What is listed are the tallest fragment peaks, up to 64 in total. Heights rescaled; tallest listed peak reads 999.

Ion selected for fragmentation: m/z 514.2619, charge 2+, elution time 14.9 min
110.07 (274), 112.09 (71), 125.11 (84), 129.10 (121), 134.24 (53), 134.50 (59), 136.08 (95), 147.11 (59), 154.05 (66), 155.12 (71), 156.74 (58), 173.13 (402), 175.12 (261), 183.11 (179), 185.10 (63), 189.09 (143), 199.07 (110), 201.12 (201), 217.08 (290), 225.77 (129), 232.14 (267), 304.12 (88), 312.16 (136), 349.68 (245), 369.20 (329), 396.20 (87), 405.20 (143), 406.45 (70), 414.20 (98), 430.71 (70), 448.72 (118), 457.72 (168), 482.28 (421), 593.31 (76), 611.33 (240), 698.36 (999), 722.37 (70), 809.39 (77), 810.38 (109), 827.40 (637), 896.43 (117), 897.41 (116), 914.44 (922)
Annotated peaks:
  175.12 y1
  232.14 y2
  369.20 y3
  482.28 y4
  611.33 y5
  698.36 y6
  349.68 y6++
  827.40 y7
  414.20 y7++
  914.44 y8
  457.72 y8++
  201.12 b2
  593.31 y5-H2O
  809.39 y7-H2O
  810.38 y7-NH3
  405.20 y7-H2O++
  896.43 y8-H2O
  897.41 y8-NH3
  448.72 y8-H2O++
  183.11 b2-H2O
  312.16 b3-H2O
  173.13 a2
  189.09 int. SE-CO
  199.07 int. SE-H2O
  217.08 int. SE
  304.12 int. SES
  110.07 imm H
  112.09 imm R-NH3
Likeliest peptide: LSESELHGR
Posterior probability: 99%
Mods: none
Formula: C42H70N14O16
Precursor error: -0.2 ppm
Matched intensity: 86%
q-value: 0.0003

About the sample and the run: In terms of species, the sample is from Triticum aestivum. The sample: material: protoplasts; genotype: transient expression of TaSGT1-GFP; treatment: bait TaSGT1-GFP; time: 16 h after transfection; extract: immunoprecipitation eluate. The sample was digested using trypsin. Method used for fragmentation: HCD.